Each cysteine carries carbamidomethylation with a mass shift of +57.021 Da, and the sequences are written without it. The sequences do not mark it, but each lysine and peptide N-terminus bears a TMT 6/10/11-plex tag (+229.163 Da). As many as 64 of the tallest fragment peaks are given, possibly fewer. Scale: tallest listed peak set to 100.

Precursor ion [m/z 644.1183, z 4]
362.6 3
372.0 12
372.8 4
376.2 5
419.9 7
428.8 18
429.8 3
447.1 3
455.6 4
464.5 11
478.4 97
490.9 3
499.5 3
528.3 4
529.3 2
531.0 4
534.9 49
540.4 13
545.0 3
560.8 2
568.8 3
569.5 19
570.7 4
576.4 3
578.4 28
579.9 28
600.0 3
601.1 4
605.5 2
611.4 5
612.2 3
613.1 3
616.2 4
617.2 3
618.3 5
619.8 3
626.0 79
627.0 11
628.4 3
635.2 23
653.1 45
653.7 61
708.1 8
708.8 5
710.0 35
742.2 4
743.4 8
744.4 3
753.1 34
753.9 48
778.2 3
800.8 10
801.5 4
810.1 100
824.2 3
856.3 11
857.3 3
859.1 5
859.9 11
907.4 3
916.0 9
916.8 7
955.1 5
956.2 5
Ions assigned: 372.0 = y4^2 or b5^2, 376.2 = y1, 428.8 = y5^2 or b6^2, 464.5 = y6^2, 478.4 = b7^2, 528.3 = b3, 540.4 = y12^3, 569.5 = b9-H2O^2, 578.4 = b9^2, 579.9 = y8^2, 626.0 = b10-H2O^2, 635.2 = b10^2, 653.7 = y9^2, 710.0 = y10^2, 742.2 = b5, 743.4 = y4, 744.4 = y4 13C, 753.9 = y11^2, 800.8 = y12-H2O^2, 810.1 = y12^2, 856.3 = y5 or b6, 859.9 = y13^2 or b14^2, 916.0 = b15^2
Proposed peptides:
1. QLGITNVLSLFCAALTEHK	near certain, 99%
Mods: only the fixed ones | Molecular formula: C110[13C]8H195N27[15N]2O32S | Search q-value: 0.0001 | Protein: Myotubularin-related protein 5 (Sbf1, Q6ZPE2) | Residues whose order the peaks leave open: Q1-G3, I4-T5, N6-V7, C12-A13, A14-L15, T16-H18

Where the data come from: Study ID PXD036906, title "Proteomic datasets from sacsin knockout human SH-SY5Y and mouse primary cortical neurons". Origin (species): Mus musculus. The peptides come from proteins digested with trypsin. Fragment ions were generated by CID. The fragment scans are low resolution (about ±0.5 m/z).